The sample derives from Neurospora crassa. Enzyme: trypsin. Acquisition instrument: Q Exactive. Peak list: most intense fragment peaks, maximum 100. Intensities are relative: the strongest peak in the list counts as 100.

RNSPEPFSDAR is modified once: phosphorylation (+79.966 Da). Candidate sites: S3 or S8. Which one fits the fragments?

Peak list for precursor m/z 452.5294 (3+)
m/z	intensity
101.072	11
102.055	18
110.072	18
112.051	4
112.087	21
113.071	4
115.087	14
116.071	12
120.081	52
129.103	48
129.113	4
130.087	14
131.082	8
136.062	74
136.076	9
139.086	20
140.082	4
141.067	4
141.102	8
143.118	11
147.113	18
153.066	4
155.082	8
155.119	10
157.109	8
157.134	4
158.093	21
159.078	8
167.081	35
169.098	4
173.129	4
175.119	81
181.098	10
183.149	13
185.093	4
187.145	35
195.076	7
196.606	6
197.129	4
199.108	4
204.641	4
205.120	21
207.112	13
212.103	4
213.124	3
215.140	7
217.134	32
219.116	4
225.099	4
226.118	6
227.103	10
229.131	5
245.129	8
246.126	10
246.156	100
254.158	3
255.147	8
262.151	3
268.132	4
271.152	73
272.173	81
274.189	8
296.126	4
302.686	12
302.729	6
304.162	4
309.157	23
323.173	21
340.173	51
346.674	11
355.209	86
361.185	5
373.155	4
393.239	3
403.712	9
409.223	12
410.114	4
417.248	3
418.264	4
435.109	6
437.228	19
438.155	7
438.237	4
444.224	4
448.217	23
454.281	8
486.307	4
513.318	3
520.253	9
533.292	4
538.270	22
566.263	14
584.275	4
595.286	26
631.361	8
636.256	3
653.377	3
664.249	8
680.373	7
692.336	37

Looking at y4 at 448.217, y5 at 595.286 and y6 at 692.336, the match is with S3, not with S8. The modification is on S3: RNS[Phospho]PEPFSDAR.

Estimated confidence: firm
Labelled peaks: [(102.055, "imm. E"), (112.087, "imm. R-NH3"), (120.081, "imm. F"), (129.113, "a1"), (157.109, "y1-H2O"), (158.093, "y1-NH3"), (175.119, "y1"), (181.098, "y3++"), (219.116, "b4-H3PO4++"), (229.131, "y2-NH3"), (246.156, "y2"), (271.152, "b2"), (340.173, "b3-H3PO4"), (346.674, "y6++"), (361.185, "y3"), (437.228, "b4-H3PO4"), (438.155, "b3"), (448.217, "y4"), (566.263, "b5-H3PO4"), (595.286, "y5"), (636.256, "a5"), (664.249, "b5"), (692.336, "y6")]